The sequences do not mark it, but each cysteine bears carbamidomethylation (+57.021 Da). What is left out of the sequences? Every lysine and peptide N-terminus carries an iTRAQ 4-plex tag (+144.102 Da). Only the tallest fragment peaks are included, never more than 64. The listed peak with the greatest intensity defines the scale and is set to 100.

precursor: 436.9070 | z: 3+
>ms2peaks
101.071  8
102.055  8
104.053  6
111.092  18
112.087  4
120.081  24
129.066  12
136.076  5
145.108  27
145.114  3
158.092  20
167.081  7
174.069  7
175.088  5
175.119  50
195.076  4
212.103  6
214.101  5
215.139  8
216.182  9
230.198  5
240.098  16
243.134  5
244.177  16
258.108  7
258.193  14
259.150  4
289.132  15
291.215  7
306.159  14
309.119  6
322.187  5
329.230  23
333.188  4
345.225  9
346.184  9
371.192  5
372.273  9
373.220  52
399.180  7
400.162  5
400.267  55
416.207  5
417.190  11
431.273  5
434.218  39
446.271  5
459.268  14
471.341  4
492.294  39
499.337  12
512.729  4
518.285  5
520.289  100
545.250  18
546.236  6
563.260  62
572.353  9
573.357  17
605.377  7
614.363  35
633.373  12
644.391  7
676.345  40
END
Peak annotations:
- 101.07: Imm-Q
- 102.06: Imm-E
- 104.05: Imm-M
- 112.09: Imm-R-NH3
- 120.08: Imm-F
- 145.11: whole tag
- 158.09: y1-NH3
- 175.12: y1
- 215.14: internal-LE-CO
- 216.18: a1
- 240.10: internal-EQ-H2O
- 243.13: internal-LE
- 244.18: b1
- 258.11: internal-EQ
- 289.13: y2-NH3
- 306.16: y2
- 345.23: a2
- 371.19: internal-LEQ
- 373.22: b2
- 416.21: y3-H2O
- 417.19: y3-NH3
- 434.22: y3
- 492.29: a3
- 520.29: b3
- 545.25: y4-H2O
- 546.24: y4-NH3
- 563.26: y4
- 605.38: a4
- 633.37: b4
- 676.35: y5
Top candidate: VEFILEQMR (99%)
Mods: only the fixed ones; Calculated monoisotopic mass: 1307.7029 Da; Share of listed intensity explained: 65%; Backbone bonds with an ion: 8 of 8; Taxon: Mus musculus; Precursor neutral mass: 1307.699 Da; Residues the ladder does not order: none

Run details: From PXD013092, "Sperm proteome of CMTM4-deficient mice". Sample species: Mus musculus. Experimental condition: material: sperm; itraq mix: Cmtm4 knockout and wild type. The enzyme used for digestion was trypsin. Spectra from Q Exactive.